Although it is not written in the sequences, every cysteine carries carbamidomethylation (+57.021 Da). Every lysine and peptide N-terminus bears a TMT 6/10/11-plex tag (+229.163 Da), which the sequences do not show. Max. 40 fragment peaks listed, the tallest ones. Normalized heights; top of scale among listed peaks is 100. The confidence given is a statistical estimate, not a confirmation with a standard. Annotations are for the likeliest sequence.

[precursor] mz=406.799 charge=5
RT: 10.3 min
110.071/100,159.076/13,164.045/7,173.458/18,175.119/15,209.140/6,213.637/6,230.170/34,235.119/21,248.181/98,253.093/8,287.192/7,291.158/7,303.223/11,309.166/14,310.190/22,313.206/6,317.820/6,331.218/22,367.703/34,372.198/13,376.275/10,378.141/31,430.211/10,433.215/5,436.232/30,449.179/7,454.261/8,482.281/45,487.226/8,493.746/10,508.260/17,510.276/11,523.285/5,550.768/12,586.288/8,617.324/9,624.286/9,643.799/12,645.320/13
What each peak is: no ion series assigned
Candidate peptides: no reliable match

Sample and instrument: This one is from Homo sapiens. Sample conditions: material: sperm from semen; clinical group: normal. Enzymatic digestion was performed using trypsin. Fragmentation by HCD; spectra measured on Orbitrap Fusion.